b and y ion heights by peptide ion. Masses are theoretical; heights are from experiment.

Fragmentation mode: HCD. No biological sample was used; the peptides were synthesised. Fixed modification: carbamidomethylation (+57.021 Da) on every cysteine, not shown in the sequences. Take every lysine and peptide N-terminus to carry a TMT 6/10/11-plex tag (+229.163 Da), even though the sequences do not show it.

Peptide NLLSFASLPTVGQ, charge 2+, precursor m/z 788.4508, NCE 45
147.076 = 30% = y1
204.098 = 42% = y2
303.166 = 7% = y3
344.213 = 81% = b1
404.214 = 2% = y4
457.297 = 100% = b2
501.267 = 8% = y5
570.381 = 83% = b3
657.413 = 94% = b4
804.482 = 39% = b5
875.519 = 38% = b6
962.551 = 23% = b7

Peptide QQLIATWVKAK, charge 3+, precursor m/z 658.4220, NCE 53
358.229 = 72% = b1
376.276 = 26% = y1
447.313 = 31% = y2
486.287 = 100% = b2
599.371 = 55% = b3
712.456 = 25% = b4
783.493 = 16% = b5
804.571 = 5% = y3
884.540 = 5% = b6

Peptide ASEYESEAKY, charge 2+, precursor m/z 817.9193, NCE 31
301.207 = 44% = b1
388.239 = 21% = b2
517.282 = 57% = b3
539.339 = 31% = y2
610.376 = 50% = y3
680.345 = 28% = b4
727.382 = 100% = b9^2+
739.419 = 13% = y4
809.388 = 73% = b5
826.451 = 49% = y5
896.420 = 17% = b6
955.493 = 22% = y6
1025.463 = 36% = b7
1096.500 = 22% = b8
1118.557 = 31% = y7
1247.599 = 10% = y8
1334.631 = 35% = y9

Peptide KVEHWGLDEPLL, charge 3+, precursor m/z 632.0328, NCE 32
132.102 = 10% = y1
245.186 = 12% = y2
294.218 = 3% = b1^2+
342.239 = 28% = y3
408.273 = 10% = b3^2+
476.803 = 58% = b4^2+
569.842 = 22% = b5^2+
587.428 = 3% = b1
598.353 = 50% = b6^2+
654.895 = 43% = b7^2+
712.409 = 96% = b8^2+
776.930 = 100% = b9^2+
815.539 = 4% = b3
825.456 = 7% = b10^2+
881.998 = 6% = b11^2+
952.598 = 6% = b4

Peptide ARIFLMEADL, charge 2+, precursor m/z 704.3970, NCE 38
132.102 = 11% = y1
247.129 = 18% = y2
301.207 = 2% = b1
318.166 = 2% = y3
415.776 = 17% = b5^2+
447.209 = 1% = y4
457.308 = 4% = b2
481.296 = 23% = b6^2+
545.818 = 78% = b7^2+
570.393 = 1% = b3
581.336 = 23% = b8^2+
638.850 = 100% = b9^2+
717.461 = 4% = b4
830.545 = 9% = b5
951.486 = 1% = y8
961.585 = 8% = b6
1090.628 = 16% = b7
1161.665 = 3% = b8
1276.692 = 6% = b9

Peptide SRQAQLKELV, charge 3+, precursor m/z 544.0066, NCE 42
118.086 = 43% = y1
231.170 = 48% = y2
237.155 = 51% = b2^2+
301.185 = 16% = b3^2+
317.202 = 22% = b1
336.703 = 27% = b4^2+
400.732 = 71% = b5^2+
457.274 = 43% = b6^2+
473.303 = 100% = b2
635.903 = 24% = b7^2+
672.399 = 32% = b4
700.425 = 16% = b8^2+
717.471 = 63% = y4
800.458 = 27% = b5
830.555 = 44% = y5
913.542 = 48% = b6
958.613 = 14% = y6
1029.651 = 13% = y7

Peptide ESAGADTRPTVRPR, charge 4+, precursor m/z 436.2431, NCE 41
136.589 = 2% = y2^2+
175.119 = 24% = y1
214.640 = 2% = y3^2+
242.485 = 2% = y6^3+
264.174 = 4% = y4^2+
272.172 = 31% = y2
294.519 = 5% = y7^3+
314.698 = 4% = y5^2+
328.202 = 100% = y8^3+
359.213 = 42% = b1
363.224 = 64% = y6^2+
432.909 = 3% = y12^3+
446.245 = 55% = b2
491.799 = 11% = y8^2+
517.282 = 20% = b3
527.341 = 6% = y4
574.303 = 33% = b4
613.342 = 5% = y11^2+
628.389 = 3% = y5
645.341 = 10% = b5
648.860 = 3% = y12^2+
692.376 = 5% = y13^2+
725.442 = 9% = y6
760.367 = 31% = b6

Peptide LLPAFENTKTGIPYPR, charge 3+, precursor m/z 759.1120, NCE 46
175.119 = 17% = y1
272.172 = 17% = y2
343.254 = 100% = b1
435.235 = 3% = y3
456.338 = 45% = b2
532.288 = 30% = y4
553.391 = 3% = b3
580.853 = 1% = y8^2+
624.428 = 18% = b4
631.377 = 1% = y9^2+
645.372 = 5% = y5
688.398 = 3% = y10^2+
702.393 = 8% = y6
736.948 = 2% = b9^2+
771.497 = 5% = b5
787.471 = 1% = b10^2+
803.441 = 9% = y7
815.982 = 4% = b11^2+
826.454 = 1% = y12^2+
861.972 = 1% = y13^2+
872.524 = 2% = b12^2+
900.539 = 3% = b6
910.499 = 3% = y14^2+
1014.582 = 2% = b7
1160.699 = 2% = y8
1261.747 = 3% = y9
1375.790 = 2% = y10
1504.832 = 1% = y11

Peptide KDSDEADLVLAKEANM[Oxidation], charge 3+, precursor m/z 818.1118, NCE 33
166.053 = 4% = y1
280.096 = 5% = y2
351.133 = 1% = y3
351.731 = 13% = b2^2+
395.247 = 1% = b3^2+
452.761 = 22% = b4^2+
511.281 = 2% = y7^2+
517.282 = 11% = b5^2+
552.800 = 6% = b6^2+
610.314 = 100% = b7^2+
666.856 = 62% = b8^2+
716.390 = 43% = b9^2+
772.932 = 12% = b10^2+
808.451 = 5% = b11^2+
837.434 = 5% = y5
904.514 = 2% = b4
908.471 = 8% = y6
987.080 = 4% = b12^2+
1021.555 = 8% = y7
1033.557 = 1% = b5
1051.601 = 4% = b13^2+
1087.120 = 3% = b14^2+
1104.594 = 1% = b6
1120.623 = 2% = y8
1144.141 = 1% = b15^2+
1219.621 = 5% = b7
1233.707 = 1% = y9
1332.705 = 2% = b8
1431.773 = 1% = b9

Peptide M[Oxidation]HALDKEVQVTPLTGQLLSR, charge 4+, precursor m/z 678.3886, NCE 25
262.151 = 2% = y2
293.154 = 4% = b3^2+
375.235 = 6% = y3
387.727 = 8% = y7^2+
433.909 = 8% = b7^3+
466.932 = 15% = b8^3+
492.795 = 57% = y9^2+
509.618 = 58% = b9^3+
542.641 = 49% = b10^3+
543.319 = 23% = y10^2+
576.324 = 74% = b11^3+
608.674 = 11% = b12^3+
616.378 = 6% = y5
646.369 = 15% = b13^3+
650.360 = 8% = b7^2+
673.399 = 26% = y6
680.052 = 6% = b14^3+
699.894 = 19% = b8^2+
741.745 = 6% = b16^3+
763.924 = 17% = b9^2+
774.447 = 38% = y7
779.440 = 2% = b17^3+
813.458 = 25% = b10^2+
863.982 = 62% = b11^2+
887.531 = 8% = y8
969.050 = 9% = b13^2+
984.584 = 100% = y9
1085.631 = 13% = y10
1184.700 = 4% = y11
1312.758 = 2% = y12

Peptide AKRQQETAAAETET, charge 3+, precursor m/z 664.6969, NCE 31
120.066 = 28% = y1
249.108 = 9% = y2
350.156 = 9% = y3
479.198 = 1% = y4
535.845 = 2% = b5^2+
600.367 = 6% = b6^2+
650.891 = 5% = b7^2+
686.409 = 14% = b8^2+
721.928 = 35% = b9^2+
757.446 = 41% = b10^2+
821.967 = 100% = b11^2+
872.491 = 41% = b12^2+
937.013 = 24% = b13^2+

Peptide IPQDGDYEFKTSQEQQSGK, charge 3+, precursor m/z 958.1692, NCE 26
343.254 = 100% = b1
376.276 = 3% = y1
433.297 = 5% = y2
520.329 = 8% = y3
648.388 = 4% = y4
683.393 = 33% = b4
776.446 = 7% = y5
789.946 = 2% = y10^2+
826.440 = 9% = b10^2+
855.441 = 17% = b6
863.480 = 11% = y11^2+
876.964 = 6% = b11^2+
905.489 = 6% = y6
920.480 = 5% = b12^2+
984.509 = 6% = b13^2+
1009.533 = 27% = y13^2+
1049.031 = 6% = b14^2+
1095.558 = 40% = y15^2+
1120.580 = 3% = y8
1147.547 = 3% = b8
1221.627 = 4% = y9
1265.627 = 58% = y18^2+

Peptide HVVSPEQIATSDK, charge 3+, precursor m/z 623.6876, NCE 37
233.652 = 1% = b2^2+
283.187 = 3% = b3^2+
289.671 = 2% = y3^2+
326.703 = 10% = b4^2+
340.195 = 2% = y4^2+
367.229 = 32% = b1
375.229 = 10% = b5^2+
376.276 = 71% = y1
439.750 = 22% = b6^2+
466.298 = 45% = b2
491.303 = 34% = y2
503.780 = 42% = b7^2+
560.322 = 9% = b8^2+
565.366 = 71% = b3
578.335 = 47% = y3
652.398 = 100% = b4
679.382 = 76% = y4
750.419 = 74% = y5
863.504 = 16% = y6
878.493 = 44% = b6
991.562 = 2% = y7
1006.552 = 36% = b7
1119.636 = 2% = b8
1120.605 = 2% = y8

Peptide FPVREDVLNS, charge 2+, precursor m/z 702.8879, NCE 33
220.093 = 13% = y2
333.177 = 2% = y3
377.239 = 63% = b1
429.755 = 5% = b5^2+
487.269 = 94% = b6^2+
536.803 = 21% = b7^2+
573.360 = 13% = b3
593.345 = 28% = b8^2+
650.367 = 100% = b9^2+
973.530 = 4% = b6
1028.537 = 50% = y9
1072.599 = 5% = b7
1185.683 = 8% = b8